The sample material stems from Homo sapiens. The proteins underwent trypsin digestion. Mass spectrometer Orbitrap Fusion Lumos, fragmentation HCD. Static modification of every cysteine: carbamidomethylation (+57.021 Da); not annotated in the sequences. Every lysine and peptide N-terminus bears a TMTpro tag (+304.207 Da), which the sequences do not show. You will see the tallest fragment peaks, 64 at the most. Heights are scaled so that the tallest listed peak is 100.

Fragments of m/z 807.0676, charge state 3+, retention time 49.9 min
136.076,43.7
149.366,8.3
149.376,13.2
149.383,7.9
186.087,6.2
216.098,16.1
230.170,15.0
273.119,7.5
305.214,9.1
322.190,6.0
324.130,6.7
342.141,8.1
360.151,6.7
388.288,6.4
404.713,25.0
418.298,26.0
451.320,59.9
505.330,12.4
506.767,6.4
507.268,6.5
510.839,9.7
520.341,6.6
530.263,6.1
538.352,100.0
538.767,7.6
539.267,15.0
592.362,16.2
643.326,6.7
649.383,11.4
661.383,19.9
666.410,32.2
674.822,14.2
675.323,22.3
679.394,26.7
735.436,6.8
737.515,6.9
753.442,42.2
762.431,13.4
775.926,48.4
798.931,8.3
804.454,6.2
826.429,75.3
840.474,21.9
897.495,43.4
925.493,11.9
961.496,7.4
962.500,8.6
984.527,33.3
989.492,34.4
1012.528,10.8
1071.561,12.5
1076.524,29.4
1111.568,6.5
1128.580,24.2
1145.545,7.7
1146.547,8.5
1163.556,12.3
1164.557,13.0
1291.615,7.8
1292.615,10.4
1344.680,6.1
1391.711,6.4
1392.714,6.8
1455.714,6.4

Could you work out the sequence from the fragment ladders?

At charge 3+, a precursor m/z of 807.0676 gives a neutral mass of 2418.181 Da.

y-ion ladder, read starting at the C-terminus, from H2O plus a proton (19.018):
y1 451.320: +432.302 = K(+304.21)
y2 538.352: +87.032 = S
y3 666.410: +128.058 = Q
y4 753.442: +87.032 = S
y5 840.474: +87.032 = S
y6 897.495: +57.021 = G
y7 984.527: +87.032 = S
y8 1071.561: +87.034 = S
y9 1128.580: +57.019 = G
Taking the last y ion from MH+ leaves 1290.61 = residues not identified by this step

Beginning at a proton (1.007), read the b ions from the N-terminus:
b1 418.298: +417.291 = L/I with the terminal +304.21
b2 505.330: +87.032 = S
b3 592.362: +87.032 = S
b4 679.394: +87.032 = S
b5 826.429: +147.035 = M(+15.99)
b6 989.492: +163.063 = Y
b7 1076.524: +87.032 = S
b8 1163.556: +87.032 = S
b9 1291.615: +128.059 = Q

The match is LSSSM[+15.9949]YSSQGSSGSSQSK (calculated mass 2418.183 Da). The steps do not tell L from I, so the letters chosen there are not shown by the ladders.

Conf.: 99%
Peak assignments: 451.320 -> y1, 538.352 -> y2, 666.410 -> y3, 753.442 -> y4, 840.474 -> y5, 897.495 -> y6, 984.527 -> y7, 1071.561 -> y8, 1128.580 -> y9, 418.298 -> b1, 505.330 -> b2, 592.362 -> b3, 679.394 -> b4, 826.429 -> b5, 989.492 -> b6, 1076.524 -> b7, 1163.556 -> b8, 1291.615 -> b9, 520.341 -> y2-H2O, 649.383 -> y3-NH3, 735.436 -> y4-H2O, 661.383 -> b4-H2O, 762.431 -> b5-CH4SO, 925.493 -> b6-CH4SO, 1012.528 -> b7-CH4SO, 1145.545 -> b8-H2O, 961.496 -> a6, 186.087 -> QG internal, 216.098 -> SQ internal, 273.119 -> SQG internal, 360.151 -> SSQG internal, 136.076 -> immonium Y, 305.214 -> whole tag, 962.500 -> a6 13C, 1146.547 -> b8-H2O 13C, 1164.557 -> b8 13C, 1292.615 -> b9 13C